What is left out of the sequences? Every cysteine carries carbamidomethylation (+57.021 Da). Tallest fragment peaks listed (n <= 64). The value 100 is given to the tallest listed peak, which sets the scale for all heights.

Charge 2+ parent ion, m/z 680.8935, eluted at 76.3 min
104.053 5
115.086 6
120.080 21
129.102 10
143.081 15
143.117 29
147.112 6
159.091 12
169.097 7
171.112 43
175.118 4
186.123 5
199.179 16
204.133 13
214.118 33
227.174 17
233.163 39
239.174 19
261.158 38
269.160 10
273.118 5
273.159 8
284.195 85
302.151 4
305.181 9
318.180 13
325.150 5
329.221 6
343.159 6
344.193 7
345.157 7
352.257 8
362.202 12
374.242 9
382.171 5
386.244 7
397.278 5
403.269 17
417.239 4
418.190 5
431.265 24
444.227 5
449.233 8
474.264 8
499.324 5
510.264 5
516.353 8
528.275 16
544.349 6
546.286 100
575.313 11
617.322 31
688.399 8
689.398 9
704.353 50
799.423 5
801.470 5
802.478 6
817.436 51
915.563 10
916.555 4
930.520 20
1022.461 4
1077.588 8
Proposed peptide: GILFIISAPSGTGK
Match confidence: very strong, 99%
Runners-up: none close
Modifications: none
Chemical formula: C63H105N15O18
Calculated mass: 1359.7762 Da
Explained intensity: 73%
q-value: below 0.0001
From protein: Guanylate kinase (gmk, A0A0K2GC13)
Protein positions: 25-38
Protein's organism: Nitrospira moscoviensis
Precursor neutral mass: 1359.772 Da
Stretches of unproven order: G1-I2
Fragment annotation:
y1	147.112
y2	204.133
y3	305.181
y4	362.202
y5	449.233
y6	546.286
y7	617.322
y8	704.353
y9	817.436
y10	930.520
y11	1077.588
b2	171.112
b3	284.195
b4	431.265
b5	544.349
y1-H2O	129.102
y2-H2O	186.123
y4-H2O	344.193
y6-H2O	528.275
y9-H2O	799.423
a2	143.117
a4	403.269
a5	516.353
internal AP	169.097
internal IL-CO	199.179
internal IL	227.174
internal LF-CO	233.163
internal LF	261.158
internal SAPS	343.159
internal ILF	374.242
imm. F	120.080
Probably mixed in: AAAMVLIITGNVGK (2+, m/z 679.39): b2 143.081, b3 214.118, b4 345.157, b5 444.227, y5 474.264, y6 575.313, y7 688.399

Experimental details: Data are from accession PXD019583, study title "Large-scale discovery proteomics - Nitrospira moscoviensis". Taxonomy: Nitrospira moscoviensis. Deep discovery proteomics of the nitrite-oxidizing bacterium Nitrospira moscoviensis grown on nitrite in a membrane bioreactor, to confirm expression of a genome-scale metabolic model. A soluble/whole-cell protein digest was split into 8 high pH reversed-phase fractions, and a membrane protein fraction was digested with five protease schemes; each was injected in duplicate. Sample details: run type: fraction series; strain: M-1; genome: NZ_CP011801.1; material: cells; medium: NOB mineral salts medium with nitrite; setting: membrane bioreactor, steady state; extract: soluble protein fraction, high pH reversed-phase fractionated; fraction: high pH fraction 8. Digestion protease: trypsin. Measured on Q Exactive.